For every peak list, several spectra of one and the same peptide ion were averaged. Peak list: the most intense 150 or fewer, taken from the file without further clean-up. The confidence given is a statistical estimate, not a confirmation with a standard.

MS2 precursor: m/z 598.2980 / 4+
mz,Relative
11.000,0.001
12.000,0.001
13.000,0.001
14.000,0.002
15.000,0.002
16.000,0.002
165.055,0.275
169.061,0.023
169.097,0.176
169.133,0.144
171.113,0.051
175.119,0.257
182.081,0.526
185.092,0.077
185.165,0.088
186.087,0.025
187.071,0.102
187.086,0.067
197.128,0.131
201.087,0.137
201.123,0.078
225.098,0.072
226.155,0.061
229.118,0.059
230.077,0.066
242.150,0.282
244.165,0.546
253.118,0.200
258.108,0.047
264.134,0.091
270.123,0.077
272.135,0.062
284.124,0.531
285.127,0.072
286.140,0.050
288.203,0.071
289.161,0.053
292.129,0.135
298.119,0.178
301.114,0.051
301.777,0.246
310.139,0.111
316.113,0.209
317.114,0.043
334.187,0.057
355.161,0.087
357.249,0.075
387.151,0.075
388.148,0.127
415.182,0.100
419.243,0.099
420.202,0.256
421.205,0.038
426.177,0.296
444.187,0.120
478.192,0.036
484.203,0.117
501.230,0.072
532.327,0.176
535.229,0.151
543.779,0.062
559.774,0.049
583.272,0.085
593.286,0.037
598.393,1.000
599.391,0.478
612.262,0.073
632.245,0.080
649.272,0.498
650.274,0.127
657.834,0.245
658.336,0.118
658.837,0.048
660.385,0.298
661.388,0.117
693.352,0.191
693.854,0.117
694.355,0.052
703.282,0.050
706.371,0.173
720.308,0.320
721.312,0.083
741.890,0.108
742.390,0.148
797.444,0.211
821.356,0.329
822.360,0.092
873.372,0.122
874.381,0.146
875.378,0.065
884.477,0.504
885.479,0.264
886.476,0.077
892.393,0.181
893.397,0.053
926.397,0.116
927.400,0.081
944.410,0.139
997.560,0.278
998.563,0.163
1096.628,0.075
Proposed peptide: PVHQMLHSVGLDALATANDMNR
Certainty: almost certain, 99%
Modifications: none
Backbone bonds with an ion: 15 of 21
Protein match: Sulfite reductase [NADPH] hemoprotein beta-component (cysI, P17846)
Residues: 132-153
Protein's organism: Escherichia coli
Stretches of unproven order: P1-V2, Q4-M5, H7-G10, L11-D12
Assignments: a2 = 169.133, y1 = 175.119, b2 = 197.128, y2-NH3 = 272.135, internal-GLD = 286.140, y2 = 289.161, internal-AND = 301.114, b3 = 334.187, y3 = 420.202, y3 iso1 = 421.205, y4 = 535.229, b10 2+ = 543.779, b5 = 593.286, y5-NH3 = 632.245, y5 = 649.272, y5 iso1 = 650.274, b12 2+ = 657.834, b12 2+ iso1 = 658.336, b12 2+ iso2 = 658.837, b13 2+ = 693.352, b13 2+ iso1 = 693.854, b13 2+ iso2 = 694.355, y6-NH3 = 703.282, b6 = 706.371, y6 = 720.308, y6 iso1 = 721.312, y7 = 821.356, y7 iso1 = 822.360, y8-H2O = 874.381, y8-H2O iso1 = 875.378, y8 = 892.393, y8 iso1 = 893.397

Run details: The material is from Escherichia coli. Fragmentation mode: HCD.